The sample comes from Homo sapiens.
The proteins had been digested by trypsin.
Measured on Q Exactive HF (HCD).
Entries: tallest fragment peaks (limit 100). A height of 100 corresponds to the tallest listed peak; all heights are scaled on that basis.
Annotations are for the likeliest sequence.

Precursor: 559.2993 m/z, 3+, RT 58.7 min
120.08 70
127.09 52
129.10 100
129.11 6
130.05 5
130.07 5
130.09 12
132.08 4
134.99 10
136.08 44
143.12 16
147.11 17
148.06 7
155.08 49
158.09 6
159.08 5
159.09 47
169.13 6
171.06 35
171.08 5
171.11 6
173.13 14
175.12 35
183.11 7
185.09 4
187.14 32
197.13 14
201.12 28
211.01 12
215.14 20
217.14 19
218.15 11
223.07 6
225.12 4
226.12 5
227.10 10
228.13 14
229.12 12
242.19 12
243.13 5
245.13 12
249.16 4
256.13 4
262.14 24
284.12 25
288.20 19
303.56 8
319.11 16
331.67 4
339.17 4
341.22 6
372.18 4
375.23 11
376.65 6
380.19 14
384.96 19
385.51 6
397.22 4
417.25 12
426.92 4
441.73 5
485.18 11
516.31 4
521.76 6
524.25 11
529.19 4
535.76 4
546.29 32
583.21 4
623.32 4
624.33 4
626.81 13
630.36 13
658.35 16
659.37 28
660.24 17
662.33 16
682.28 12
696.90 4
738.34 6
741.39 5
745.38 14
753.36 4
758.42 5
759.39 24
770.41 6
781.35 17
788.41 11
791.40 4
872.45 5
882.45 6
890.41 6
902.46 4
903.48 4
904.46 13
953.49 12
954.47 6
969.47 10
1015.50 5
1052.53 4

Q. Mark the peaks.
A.
262.14,y2 +KD
375.23,y3 +L
658.35,y5 +PW
745.38,y6 +S
882.45,y7 +H
441.73,y7++
953.49,y8 +A
696.90,y12++
155.08,b2 +GP
284.12,b3 +E
624.33,b6 +VQL
127.09,a2
256.13,a3
341.22,int VQL
397.22,int PWL
159.09,imm. W

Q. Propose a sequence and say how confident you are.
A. GPEVQLVAHSPWLKD
Estimated probability: 99%
Close rivals: none found